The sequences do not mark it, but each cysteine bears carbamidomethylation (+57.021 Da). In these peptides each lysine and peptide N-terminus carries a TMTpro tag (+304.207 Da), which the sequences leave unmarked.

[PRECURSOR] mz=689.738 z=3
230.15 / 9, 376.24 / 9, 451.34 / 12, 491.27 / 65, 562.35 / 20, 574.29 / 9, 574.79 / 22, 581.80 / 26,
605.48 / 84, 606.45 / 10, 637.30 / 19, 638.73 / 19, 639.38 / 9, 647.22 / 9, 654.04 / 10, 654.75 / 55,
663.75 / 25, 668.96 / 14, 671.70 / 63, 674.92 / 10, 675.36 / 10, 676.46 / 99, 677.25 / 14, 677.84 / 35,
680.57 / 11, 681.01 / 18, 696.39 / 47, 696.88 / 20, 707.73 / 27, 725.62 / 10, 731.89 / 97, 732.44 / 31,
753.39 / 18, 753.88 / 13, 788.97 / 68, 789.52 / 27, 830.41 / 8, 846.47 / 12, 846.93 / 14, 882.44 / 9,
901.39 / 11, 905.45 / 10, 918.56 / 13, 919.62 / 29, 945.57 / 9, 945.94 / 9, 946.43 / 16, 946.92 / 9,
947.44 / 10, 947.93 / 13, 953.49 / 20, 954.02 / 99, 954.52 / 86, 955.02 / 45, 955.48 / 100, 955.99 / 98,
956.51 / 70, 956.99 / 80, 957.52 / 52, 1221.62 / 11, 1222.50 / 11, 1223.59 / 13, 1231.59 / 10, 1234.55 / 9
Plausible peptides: {"ADAPAKNDAPGK": "confident, 99%"}
Matched intensity: 30%; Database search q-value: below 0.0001; Protein match: serine-type D-Ala-D-Ala carboxypeptidase (KY5_3489c, A0A291QAI1); Protein's organism: Streptomyces formicae
Labelled peaks:
- 676.46: y4
- 731.89: b9^2+
- 605.48: y3
- 788.97: y10^2+
- 491.27: b2
- 696.39: b8^2+
- 581.80: b6^2+
- 562.35: b3
- 753.39: y9^2+
- 846.93: y11^2+
- 451.34: y1
- 905.45: y6
- 606.45: y3 isotope
- 376.24: b1

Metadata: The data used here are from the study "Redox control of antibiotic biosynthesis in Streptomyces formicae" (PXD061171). Taxon: Streptomyces formicae. The sample: material: whole-cell biomass; medium: SFM agar; time: 5 days growth. Proteins were proteolysed with trypsin. Run on Orbitrap Eclipse, fragmented with CID. Expect fragment mass errors of up to 0.5 m/z.